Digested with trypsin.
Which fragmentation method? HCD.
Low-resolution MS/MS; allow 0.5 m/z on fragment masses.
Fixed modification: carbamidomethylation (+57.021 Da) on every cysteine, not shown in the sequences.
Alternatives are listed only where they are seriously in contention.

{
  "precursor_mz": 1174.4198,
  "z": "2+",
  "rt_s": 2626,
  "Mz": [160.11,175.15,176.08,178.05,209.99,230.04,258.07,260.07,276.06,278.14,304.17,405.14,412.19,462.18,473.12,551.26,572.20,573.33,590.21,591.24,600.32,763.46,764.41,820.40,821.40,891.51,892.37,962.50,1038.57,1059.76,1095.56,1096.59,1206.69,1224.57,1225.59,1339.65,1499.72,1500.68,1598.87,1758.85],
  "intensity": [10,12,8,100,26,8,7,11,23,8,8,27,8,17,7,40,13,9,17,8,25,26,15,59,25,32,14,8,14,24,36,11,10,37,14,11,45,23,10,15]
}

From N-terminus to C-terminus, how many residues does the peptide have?
It has 20 residues.

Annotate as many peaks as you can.
y7 820.40
y13 1499.72
y4 551.26
y11 1224.57
y10 1095.56
y8 891.51
b3 405.14
y6 763.46
y13 13C 1500.68
b2 276.06
b5 590.21
b4 462.18
y15 1758.85
y6 13C 764.41
y8 13C 892.37
y9 1038.57
y11 13C 1225.59
b5-18 572.20
y1 175.15
y10 13C 1096.59
y12 1339.65
y14 1598.87
y2 304.17
b5 13C 591.24
b2-18 258.07

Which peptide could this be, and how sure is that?
CDEGQCVCDEGFAGPDCSER [99%]